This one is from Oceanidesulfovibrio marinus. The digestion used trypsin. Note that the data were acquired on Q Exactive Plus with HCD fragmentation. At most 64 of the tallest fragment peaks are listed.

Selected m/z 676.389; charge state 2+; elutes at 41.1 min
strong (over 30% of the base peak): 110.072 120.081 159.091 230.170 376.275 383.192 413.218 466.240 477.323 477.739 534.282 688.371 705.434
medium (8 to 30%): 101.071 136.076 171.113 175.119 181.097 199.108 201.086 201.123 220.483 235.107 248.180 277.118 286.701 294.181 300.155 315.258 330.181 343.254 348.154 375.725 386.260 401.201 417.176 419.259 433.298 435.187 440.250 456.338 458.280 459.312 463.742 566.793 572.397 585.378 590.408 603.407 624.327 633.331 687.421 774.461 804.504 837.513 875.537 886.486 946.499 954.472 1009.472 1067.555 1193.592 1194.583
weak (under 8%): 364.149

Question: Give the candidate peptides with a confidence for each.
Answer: LSFEAVDLTK(+229.16), 99%

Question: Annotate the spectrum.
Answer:
376.275: y1
477.323: y2
590.408: y3
705.434: y4
804.504: y5
875.537: y6
201.123: b2
459.312: y2-18
572.397: y3-18
687.421: y4-18
330.181: b3-18
300.155: int EAV
348.154: int FEA
364.149: int SFE
435.187: int SFEA
120.081: imm. F
230.170: tag ion

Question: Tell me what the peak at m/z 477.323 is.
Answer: m/z 477.323 is identified as y2, representing the last 2 residues (TK), charge 1+.